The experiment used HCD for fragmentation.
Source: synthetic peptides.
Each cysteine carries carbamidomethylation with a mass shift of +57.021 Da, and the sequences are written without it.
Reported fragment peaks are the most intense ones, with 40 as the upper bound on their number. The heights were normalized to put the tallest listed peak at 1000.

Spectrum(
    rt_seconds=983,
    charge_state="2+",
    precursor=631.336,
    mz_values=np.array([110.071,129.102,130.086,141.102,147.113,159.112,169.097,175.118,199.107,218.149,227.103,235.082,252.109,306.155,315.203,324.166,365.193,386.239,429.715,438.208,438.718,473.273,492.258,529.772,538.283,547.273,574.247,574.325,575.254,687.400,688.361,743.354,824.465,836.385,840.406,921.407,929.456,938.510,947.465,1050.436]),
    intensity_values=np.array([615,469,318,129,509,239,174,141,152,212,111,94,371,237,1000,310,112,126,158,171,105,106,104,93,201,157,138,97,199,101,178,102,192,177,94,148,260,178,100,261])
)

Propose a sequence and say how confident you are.
SVHNHLTSAPAK (prob. 0.99)

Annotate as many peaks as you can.
immonium H (110.071), y1-H2O (129.102), y1-NH3 (130.086), y1 (147.113), a2 (159.112), b2-H2O (169.097), y2 (218.149), internal-HN (252.109), b3-H2O (306.155), y3 (315.203), b3 (324.166), internal-NHL (365.193), y4 (386.239), b8-H2O^2 (429.715), b4 (438.208), b8^2 (438.718), y5 (473.273), y10-NH3^2 (529.772), y10^2 (538.283), y6 (574.325), y7 (687.400), b6 (688.361), y8 (824.465), b9-H2O (929.456), y9 (938.510), b9 (947.465)

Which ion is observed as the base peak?
m/z: 315.203 | Ion: y3 | Description: the last 3 residues (PAK), charge 1+